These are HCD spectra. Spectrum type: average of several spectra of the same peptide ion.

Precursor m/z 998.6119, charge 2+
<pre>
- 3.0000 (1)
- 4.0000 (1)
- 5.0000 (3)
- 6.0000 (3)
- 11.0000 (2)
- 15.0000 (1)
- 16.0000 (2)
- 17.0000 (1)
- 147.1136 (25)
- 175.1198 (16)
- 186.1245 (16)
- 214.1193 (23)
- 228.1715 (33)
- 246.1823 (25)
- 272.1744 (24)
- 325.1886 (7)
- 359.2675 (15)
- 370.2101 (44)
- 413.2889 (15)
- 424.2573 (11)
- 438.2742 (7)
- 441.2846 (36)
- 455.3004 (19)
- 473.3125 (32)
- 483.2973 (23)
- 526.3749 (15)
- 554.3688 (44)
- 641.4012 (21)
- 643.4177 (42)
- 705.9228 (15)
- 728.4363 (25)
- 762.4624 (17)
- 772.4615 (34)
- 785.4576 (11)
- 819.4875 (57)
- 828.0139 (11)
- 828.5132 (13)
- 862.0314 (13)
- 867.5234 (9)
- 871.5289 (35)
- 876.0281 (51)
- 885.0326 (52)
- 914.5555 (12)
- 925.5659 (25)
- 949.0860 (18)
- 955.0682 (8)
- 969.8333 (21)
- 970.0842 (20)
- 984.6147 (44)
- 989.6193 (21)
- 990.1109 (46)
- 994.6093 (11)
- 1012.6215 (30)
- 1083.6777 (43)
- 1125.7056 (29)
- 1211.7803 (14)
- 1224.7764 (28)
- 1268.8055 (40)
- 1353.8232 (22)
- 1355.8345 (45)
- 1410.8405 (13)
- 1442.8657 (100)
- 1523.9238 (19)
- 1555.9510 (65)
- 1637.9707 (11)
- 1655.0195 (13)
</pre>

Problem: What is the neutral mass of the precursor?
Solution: Taking the proton mass 1.00728 off the m/z and then multiplying by 2 gives 1995.209 Da.

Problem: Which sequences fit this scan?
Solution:
* VKNVLSSGKVIVEGINLVK 99%

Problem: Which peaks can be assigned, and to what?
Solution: 147.1136 (y1); 246.1823 (y2); 359.2675 (y3); 473.3125 (y4); 643.4177 (y6); 772.4615 (y7); 871.5289 (y8); 984.6147 (y9); 1083.6777 (y10); 1211.7803 (y11); 1268.8055 (y12); 1355.8345 (y13); 1442.8657 (y14); 1555.9510 (y15); 1655.0195 (y16); 828.0139 (y16++); 885.0326 (y17++); 949.0860 (y18++); 228.1715 (b2); 441.2846 (b4); 554.3688 (b5); 641.4012 (b6); 728.4363 (b7); 785.4576 (b8); 1012.6215 (b10); 1125.7056 (b11); 1224.7764 (b12); 1353.8232 (b13); 1410.8405 (b14); 705.9228 (b14++); 1523.9238 (b15); 762.4624 (b15++); 1637.9707 (b16); 819.4875 (b16++); 876.0281 (b17++); 925.5659 (b18++); 455.3004 (y4-H2O); 325.1886 (b3-NH3); 424.2573 (b4-NH3); 994.6093 (b10-H2O); 867.5234 (b17-NH3++); 413.2889 (a4); 526.3749 (a5); 989.6193 (precursor-H2O++); 990.1109 (precursor-NH3++); 186.1245 (internal GK); 214.1193 (internal NV); 828.5132 (y16++ 13C)